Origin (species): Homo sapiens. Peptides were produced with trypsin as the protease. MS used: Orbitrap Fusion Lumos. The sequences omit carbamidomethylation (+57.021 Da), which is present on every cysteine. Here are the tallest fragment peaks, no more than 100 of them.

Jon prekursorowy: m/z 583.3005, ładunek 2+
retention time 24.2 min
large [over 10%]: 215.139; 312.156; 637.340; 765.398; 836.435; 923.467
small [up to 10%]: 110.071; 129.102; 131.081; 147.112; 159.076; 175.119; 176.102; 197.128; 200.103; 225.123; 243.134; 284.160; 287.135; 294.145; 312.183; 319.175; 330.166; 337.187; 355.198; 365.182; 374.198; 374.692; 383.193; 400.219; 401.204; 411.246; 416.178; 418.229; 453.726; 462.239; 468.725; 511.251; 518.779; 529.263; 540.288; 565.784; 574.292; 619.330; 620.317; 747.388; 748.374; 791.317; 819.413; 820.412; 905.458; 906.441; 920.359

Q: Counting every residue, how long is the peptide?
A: Its length is 10 residues.

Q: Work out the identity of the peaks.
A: 175.119 (y1 +R), 411.246 (y3 +VH), 540.288 (y4 +E), 637.340 (y5 +P), 319.175 (y5 2+), 765.398 (y6 +Q), 836.435 (y7 +A), 923.467 (y8 +S), 462.239 (y8 2+), 518.779 (y9 2+ +L), 243.134 (b2 +EL), 330.166 (b3 +S), 401.204 (b4 +A), 529.263 (b5 +Q), 619.330 (y5-H2O), 620.317 (y5-NH3), 747.388 (y6-H2O), 748.374 (y6-NH3), 374.198 (y6-H2O 2+), 374.692 (y6-NH3 2+), 819.413 (y7-NH3), 905.458 (y8-H2O), 906.441 (y8-NH3), 453.726 (y8-NH3 2+), 225.123 (b2-H2O), 312.156 (b3-H2O), 383.193 (b4-H2O), 511.251 (b5-H2O), 215.139 (a2), 574.292 (precursor-H2O 2+), 131.081 (SA-CO internal), 159.076 (SA internal), 200.103 (AQ internal), 287.135 (SAQ internal), 400.219 (LSAQ internal), 110.071 (imm H)

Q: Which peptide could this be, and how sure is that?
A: ELSAQPEVHR
Reliability: 99%

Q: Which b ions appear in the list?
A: b2, b3, b4 and b5.